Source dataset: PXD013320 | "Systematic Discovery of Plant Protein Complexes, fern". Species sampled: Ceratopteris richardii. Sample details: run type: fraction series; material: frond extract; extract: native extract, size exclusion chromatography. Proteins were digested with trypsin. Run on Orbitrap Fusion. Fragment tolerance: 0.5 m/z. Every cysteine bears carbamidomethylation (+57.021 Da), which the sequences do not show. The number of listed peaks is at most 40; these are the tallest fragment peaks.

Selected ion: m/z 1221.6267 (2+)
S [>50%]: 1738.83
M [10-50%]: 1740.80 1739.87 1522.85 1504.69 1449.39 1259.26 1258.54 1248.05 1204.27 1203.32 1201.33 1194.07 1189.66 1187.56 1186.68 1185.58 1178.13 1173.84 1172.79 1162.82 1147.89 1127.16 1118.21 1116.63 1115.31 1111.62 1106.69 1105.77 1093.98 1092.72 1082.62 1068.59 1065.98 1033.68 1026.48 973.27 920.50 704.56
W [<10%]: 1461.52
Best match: SGVFLSLPDGTDGYLPTSEVIFK - 0.90
Molecular formula: C113H172N24O36 | Explained intensity: 40% | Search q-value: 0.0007 | Order not fixed by the main ion series: G2-L7, P8-D12, G13-Y14, P16-K23
Fragment annotation: 704.56 [b7]; 920.50 [y8]; 1033.68 [y9]; 1178.13 [y22²⁺]; 1189.66 [b12]; 1504.69 [b15-H2O]; 1522.85 [b15]; 1738.83 [y16]; 1739.87 [y16 M+1]